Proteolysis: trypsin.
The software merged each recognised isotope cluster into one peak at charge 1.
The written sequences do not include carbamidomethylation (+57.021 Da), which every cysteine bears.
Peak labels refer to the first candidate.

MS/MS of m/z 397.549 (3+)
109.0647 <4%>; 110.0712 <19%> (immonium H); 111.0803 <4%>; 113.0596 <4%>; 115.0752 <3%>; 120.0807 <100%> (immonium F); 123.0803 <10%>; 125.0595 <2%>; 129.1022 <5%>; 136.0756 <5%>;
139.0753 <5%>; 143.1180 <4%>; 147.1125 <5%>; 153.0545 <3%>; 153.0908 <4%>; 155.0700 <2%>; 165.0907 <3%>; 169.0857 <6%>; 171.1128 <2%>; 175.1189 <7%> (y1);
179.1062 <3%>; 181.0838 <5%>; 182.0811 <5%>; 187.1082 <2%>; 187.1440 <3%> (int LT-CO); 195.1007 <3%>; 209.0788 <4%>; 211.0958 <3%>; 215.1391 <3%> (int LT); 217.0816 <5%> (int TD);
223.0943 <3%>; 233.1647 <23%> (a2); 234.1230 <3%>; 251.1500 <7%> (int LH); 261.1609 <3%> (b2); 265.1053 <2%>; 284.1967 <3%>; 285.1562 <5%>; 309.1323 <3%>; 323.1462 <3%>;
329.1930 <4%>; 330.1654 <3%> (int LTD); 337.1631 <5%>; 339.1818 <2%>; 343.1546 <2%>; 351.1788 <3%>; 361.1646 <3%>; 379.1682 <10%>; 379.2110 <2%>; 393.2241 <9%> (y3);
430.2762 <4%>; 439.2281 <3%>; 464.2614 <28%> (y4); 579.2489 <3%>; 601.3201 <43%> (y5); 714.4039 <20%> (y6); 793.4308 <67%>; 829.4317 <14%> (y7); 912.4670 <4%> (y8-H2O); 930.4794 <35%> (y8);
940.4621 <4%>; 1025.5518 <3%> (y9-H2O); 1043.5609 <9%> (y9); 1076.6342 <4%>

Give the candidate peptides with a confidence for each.
FLTDLHAAFR [99%]

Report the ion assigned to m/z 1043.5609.
What appears at m/z 1043.5609 is y9, namely the last 9 residues (LTDLHAAFR), charge 1+.

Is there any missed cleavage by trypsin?
Missed sites: 0.

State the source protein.
Translin (LOC104232890, A0A1U7XC15, Nicotiana sylvestris), residues 236 to 245 (other genes whose proteins hold it: 2).